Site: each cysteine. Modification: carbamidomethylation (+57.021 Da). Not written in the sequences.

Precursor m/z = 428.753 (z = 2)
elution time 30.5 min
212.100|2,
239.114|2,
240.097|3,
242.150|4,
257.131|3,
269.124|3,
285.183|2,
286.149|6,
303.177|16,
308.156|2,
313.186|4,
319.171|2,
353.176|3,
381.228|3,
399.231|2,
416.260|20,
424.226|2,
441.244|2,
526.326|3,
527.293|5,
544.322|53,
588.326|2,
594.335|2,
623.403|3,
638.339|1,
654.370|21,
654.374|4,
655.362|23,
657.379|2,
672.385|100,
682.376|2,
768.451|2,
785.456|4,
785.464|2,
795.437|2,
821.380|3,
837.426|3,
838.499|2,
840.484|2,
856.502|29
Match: ALQQLQR
ID confidence: near certain
Not ruled out: none in contention
Modifications: none
Explained intensity: 78%
Backbone bonds with an ion: 6 of 6
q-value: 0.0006
Observed mass: 855.491 Da
Order taken from the database: none
Peak assignments: 242.15 (internal LQ), 286.15 (y(2)-NH3+), 303.18 (y(2)+), 313.19 (b(3)+), 399.23 (y(3)-NH3+), 416.26 (y(3)+), 424.23 (b(4)-NH3+), 441.24 (b(4)+), 527.29 (y(4)-NH3+), 544.32 (y(4)+), 655.36 (y(5)-NH3+), 672.39 (y(5)+), 682.38 (b(6)+), 785.46 (y(6)+), 856.50 (precursor+)

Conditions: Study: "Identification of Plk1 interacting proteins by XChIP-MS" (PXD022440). The sample was prepared from Xenopus laevis. The sample: material: chromatin immunoprecipitate from sperm nuclei replicated in egg extract; extract: formaldehyde cross-linked chromatin immunoprecipitation, in-gel tryptic digest. Proteolysis: trypsin. Mass spectrometer used: TripleTOF 4600.